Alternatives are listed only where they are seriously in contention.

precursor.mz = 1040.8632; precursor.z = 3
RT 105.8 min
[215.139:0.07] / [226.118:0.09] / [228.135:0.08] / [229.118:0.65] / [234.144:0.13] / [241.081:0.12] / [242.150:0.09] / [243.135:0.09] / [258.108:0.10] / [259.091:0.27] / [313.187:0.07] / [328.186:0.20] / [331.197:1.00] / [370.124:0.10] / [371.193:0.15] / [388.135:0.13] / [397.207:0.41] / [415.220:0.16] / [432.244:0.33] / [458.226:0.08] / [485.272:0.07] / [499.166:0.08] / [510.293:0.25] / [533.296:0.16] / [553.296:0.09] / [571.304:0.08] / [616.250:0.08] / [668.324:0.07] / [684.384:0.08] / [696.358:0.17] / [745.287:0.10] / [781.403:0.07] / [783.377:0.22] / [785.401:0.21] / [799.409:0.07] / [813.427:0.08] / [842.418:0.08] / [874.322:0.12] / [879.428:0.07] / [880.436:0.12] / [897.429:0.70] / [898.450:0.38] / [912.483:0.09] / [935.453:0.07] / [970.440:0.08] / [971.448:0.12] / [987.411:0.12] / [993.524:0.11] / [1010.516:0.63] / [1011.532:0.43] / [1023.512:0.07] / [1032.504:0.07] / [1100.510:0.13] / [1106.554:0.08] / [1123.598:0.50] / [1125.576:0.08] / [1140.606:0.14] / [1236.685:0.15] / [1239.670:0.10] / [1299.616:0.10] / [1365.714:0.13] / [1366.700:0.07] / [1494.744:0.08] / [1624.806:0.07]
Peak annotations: 215.14 int. EL-CO, 228.14 int. LN, 229.12 b2, 234.14 y2, 241.08 int. EE-H2O, 242.15 int. IQ, 243.14 int. EL, 258.11 int. QE, 259.09 int. EE, 313.19 y3-H2O, 328.19 b3, 331.20 y3, 370.12 int. EEE-H2O, 371.19 int. IQE, 388.14 int. EEE, 397.21 b4-H2O, 415.22 b4, 432.24 y4, 458.23 int. SIQE, 510.29 b5-H2O, 533.30 y5, 553.30 y10-H2O^2, 696.36 y6, 783.38 y7, 785.40 b7, 879.43 y8-H2O, 897.43 y8, 1010.52 y9, 1106.55 y10-NH3, 1123.60 y10, 1140.61 b10, 1236.69 y11, 1239.67 b11, 1365.71 y12, 1494.74 y13
Hits:
1. DIVSIQELIEVEEEEEILLNSYTTPSK | 99%
Modifications: none
Calculated monoisotopic mass: 3119.5649 Da
Backbone bonds with an ion: 18 of 26
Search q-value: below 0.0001
Protein's organism: Homo sapiens
Measured neutral mass: 3119.568 Da
Stretches of unproven order: D1-I2, I5-E7, L8-E10, S26-K27

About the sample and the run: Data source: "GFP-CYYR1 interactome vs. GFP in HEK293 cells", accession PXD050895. This sample is of Homo sapiens origin. Enzyme: trypsin. MS/MS on Q Exactive HF-X, fragmentation by HCD.